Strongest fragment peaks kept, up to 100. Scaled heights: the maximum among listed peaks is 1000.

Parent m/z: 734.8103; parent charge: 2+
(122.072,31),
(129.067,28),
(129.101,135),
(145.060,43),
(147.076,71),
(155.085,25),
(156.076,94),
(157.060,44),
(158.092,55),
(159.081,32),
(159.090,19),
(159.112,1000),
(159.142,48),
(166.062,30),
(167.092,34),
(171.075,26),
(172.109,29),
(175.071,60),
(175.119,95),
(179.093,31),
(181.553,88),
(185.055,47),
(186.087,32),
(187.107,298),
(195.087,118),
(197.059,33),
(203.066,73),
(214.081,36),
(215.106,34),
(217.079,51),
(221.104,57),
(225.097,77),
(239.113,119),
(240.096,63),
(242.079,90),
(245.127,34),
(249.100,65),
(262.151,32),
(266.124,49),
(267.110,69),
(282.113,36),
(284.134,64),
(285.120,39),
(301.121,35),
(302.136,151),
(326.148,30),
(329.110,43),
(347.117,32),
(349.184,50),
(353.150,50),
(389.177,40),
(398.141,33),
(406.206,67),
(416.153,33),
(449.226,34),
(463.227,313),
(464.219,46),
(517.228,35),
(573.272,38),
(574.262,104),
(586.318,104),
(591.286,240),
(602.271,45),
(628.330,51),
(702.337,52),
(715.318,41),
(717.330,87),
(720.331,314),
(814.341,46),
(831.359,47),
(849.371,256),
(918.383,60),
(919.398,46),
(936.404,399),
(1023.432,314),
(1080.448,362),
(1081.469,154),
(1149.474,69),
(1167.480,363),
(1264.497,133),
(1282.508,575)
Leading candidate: SVDSGSSEEQGGSSR, 99%
Modifications: none | Elemental formula: C54H89N19O29 | Calculated monoisotopic mass: 1467.6074 Da | Explained intensity: 69% | Backbone bonds with an ion: 13 of 14 | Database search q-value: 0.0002 | Measured neutral mass: 1467.606 Da
Ions assigned:
145.060,int(SG)
147.076,int(SS-CO)
157.060,int(SS-H2O)
158.092,y1-NH3
159.112,a2
175.071,int(SS)
175.119,y1
185.055,int(DS-H2O)
186.087,int(QG)
187.107,b2
203.066,int(DS)
245.127,y2-NH3
262.151,y2
302.136,b3
349.184,y3
389.177,y4-NH3
406.206,y4
463.227,y5
573.272,y6-H2O
574.262,y6-NH3
591.286,y6
720.331,y7
831.359,y8-H2O
849.371,y8
918.383,y9-H2O
936.404,y9
1023.432,y10
1080.448,y11
1149.474,y12-H2O
1167.480,y12
1264.497,y13-H2O
1282.508,y13

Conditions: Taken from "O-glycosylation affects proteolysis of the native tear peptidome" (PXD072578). The sample was sourced from Homo sapiens. The peptides under study were measured in the absence of a protease digestion step. Fragmentation by HCD; spectra measured on Orbitrap Eclipse.